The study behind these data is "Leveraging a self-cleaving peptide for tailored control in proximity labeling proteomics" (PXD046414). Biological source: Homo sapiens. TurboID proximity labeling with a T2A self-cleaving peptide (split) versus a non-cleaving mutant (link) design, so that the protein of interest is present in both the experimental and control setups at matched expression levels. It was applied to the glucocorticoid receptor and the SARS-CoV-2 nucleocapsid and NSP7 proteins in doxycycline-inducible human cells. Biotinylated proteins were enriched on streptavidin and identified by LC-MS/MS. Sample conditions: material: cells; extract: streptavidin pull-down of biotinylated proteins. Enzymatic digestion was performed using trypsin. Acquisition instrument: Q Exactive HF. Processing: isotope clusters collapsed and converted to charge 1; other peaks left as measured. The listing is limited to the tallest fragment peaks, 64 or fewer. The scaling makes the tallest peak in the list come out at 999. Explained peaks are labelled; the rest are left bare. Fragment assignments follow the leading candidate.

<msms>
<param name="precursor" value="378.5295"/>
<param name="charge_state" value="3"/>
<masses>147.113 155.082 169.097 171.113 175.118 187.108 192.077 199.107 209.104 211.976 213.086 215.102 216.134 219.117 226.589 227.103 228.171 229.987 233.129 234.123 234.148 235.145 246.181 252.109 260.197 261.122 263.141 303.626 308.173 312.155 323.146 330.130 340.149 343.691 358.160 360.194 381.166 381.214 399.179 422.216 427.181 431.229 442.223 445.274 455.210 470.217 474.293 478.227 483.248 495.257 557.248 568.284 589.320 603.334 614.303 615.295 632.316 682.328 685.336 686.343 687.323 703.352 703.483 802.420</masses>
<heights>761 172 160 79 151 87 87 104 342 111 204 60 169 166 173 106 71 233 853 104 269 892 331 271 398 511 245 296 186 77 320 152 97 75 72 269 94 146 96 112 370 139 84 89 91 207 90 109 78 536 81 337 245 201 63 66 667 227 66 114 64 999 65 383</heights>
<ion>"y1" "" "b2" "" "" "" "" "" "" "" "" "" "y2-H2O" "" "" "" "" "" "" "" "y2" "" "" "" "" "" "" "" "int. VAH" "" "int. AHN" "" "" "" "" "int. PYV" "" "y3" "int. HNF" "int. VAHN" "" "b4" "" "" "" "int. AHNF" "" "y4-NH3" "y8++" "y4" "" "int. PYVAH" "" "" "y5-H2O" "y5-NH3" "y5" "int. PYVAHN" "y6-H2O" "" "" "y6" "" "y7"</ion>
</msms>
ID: APYVAHNFSK, confident
Modifications: none | Calculated mass: 1132.5665 Da | Cleavages seen: 8 of 9 | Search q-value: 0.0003 | Species: Homo sapiens | Measured neutral mass: 1132.567 Da | Residues whose order the peaks leave open: A1-P2